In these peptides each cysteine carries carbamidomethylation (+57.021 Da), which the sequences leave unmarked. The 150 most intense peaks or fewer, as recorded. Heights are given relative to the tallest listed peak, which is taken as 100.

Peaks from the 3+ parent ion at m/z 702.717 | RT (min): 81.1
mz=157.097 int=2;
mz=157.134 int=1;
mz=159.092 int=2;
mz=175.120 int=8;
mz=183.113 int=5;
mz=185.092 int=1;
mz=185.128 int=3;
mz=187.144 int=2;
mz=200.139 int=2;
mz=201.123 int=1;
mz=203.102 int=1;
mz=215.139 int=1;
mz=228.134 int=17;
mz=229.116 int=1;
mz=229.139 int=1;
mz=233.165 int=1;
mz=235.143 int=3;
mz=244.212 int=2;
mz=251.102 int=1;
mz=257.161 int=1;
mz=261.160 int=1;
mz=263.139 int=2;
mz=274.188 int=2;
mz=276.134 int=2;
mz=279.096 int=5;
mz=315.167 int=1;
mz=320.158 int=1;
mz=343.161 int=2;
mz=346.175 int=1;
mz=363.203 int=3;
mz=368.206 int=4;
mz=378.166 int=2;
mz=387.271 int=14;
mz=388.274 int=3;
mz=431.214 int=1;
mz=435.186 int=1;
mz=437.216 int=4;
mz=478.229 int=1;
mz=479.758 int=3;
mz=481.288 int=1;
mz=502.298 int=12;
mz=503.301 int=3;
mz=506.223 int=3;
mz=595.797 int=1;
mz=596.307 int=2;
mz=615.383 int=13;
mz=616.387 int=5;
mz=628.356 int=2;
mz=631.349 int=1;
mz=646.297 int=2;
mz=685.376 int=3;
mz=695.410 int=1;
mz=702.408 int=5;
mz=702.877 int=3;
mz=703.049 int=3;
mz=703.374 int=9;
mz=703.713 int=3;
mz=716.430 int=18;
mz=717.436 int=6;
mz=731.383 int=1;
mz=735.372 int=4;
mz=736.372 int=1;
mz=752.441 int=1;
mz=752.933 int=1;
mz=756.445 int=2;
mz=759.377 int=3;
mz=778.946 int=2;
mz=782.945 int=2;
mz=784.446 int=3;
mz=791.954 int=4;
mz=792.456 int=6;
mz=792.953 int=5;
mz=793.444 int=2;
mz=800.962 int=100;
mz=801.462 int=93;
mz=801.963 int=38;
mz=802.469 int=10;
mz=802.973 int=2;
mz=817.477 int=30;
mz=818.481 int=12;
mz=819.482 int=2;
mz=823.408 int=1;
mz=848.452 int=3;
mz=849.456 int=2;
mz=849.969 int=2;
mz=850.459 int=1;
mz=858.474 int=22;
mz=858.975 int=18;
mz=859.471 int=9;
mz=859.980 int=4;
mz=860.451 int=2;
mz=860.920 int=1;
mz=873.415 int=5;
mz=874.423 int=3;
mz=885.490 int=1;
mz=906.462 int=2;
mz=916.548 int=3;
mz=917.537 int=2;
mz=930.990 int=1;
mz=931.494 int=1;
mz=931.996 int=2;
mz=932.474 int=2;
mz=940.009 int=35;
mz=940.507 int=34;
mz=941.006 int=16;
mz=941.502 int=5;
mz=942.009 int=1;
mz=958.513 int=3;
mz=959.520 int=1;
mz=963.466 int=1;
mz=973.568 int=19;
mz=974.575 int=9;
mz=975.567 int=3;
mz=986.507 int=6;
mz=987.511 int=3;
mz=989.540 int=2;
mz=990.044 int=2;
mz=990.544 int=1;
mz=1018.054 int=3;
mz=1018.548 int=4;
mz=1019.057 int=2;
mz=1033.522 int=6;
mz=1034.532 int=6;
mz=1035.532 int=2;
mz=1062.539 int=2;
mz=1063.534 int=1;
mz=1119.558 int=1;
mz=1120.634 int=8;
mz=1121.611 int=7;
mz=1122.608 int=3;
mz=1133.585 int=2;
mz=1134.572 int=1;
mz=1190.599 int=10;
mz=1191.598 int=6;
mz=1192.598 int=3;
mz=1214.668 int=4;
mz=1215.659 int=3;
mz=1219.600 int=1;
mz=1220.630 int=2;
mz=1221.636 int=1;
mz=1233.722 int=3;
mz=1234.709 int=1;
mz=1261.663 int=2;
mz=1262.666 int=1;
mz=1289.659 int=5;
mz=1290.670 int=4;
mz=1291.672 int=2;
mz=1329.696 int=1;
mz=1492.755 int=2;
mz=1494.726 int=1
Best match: AGVYDPNRIFGVTTLDIVR
Match probability: 0.99
Lower-ranked matches: none in contention
Modifications: none | Formula: C95H152N26O28 | Calculated mass: 2105.1269 Da | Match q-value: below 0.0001 | Species: Nasonia vitripennis | Measured neutral mass: 2105.129 Da | Order not shown by the fragments: none
Matched peaks:
157.097: int GV
175.120: y1+
183.113: int VT-H2O
185.092: int TT-H2O
187.144: int TL-CO
200.139: a3+
201.123: int VT
203.102: int TT
215.139: int TL
228.134: b3+
229.116: int LD
229.139: b3+ iso1
233.165: int IF-CO
235.143: int VY-CO
251.102: int YD-CO
257.161: y2-NH3+
261.160: int IF
263.139: int VY
274.188: y2+
279.096: int YD
320.158: int GVY
368.206: int PNR
378.166: int VYD
387.271: y3+
388.274: y3+ iso1
431.214: int TTLD
435.186: int GVYD
437.216: b8++
478.229: a5+
481.288: int PNRI
502.298: y4+
503.301: y4+ iso1
506.223: b5+
595.797: b11++
615.383: y5+
616.387: y5+ iso1
628.356: int PNRIF
685.376: int PNRIFG
695.410: y12++
716.430: y6+
717.436: y6+ iso1
752.441: y13++
791.954: y14-H2O++
792.456: y14-NH3++
792.953: y14-NH3++ iso1
800.962: y14++
801.462: y14++ iso1
801.963: y14++ iso2
802.469: y14++ iso3
817.477: y7+
818.481: y7+ iso1
819.482: y7+ iso2
849.969: y15-NH3++
858.474: y15++
858.975: y15++ iso1
859.471: y15++ iso2
859.980: y15++ iso3
873.415: b8+
874.423: b8+ iso1
916.548: y8+
930.990: y16-H2O++
931.494: y16-H2O++ iso1
931.996: y16-H2O++ iso2
940.009: y16++
940.507: y16++ iso1
941.006: y16++ iso2
941.502: y16++ iso3
958.513: a9+
959.520: a9+ iso1
973.568: y9+
974.575: y9+ iso1
986.507: b9+
987.511: b9+ iso1
989.540: y17++
990.044: y17++ iso1
990.544: y17++ iso2
1018.054: y18++
1018.548: y18++ iso1
1019.057: y18++ iso2
1120.634: y10+
1133.585: b10+
1190.599: b11+
1191.598: b11+ iso1
1192.598: b11+ iso2
1233.722: y11+
1261.663: a12+
1262.666: a12+ iso1
1289.659: b12+
1290.670: b12+ iso1
1291.672: b12+ iso2

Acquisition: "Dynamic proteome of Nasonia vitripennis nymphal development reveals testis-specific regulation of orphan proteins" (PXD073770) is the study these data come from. Sample organism: Nasonia vitripennis. The sample was digested using trypsin. Source instrument: Q Exactive HF.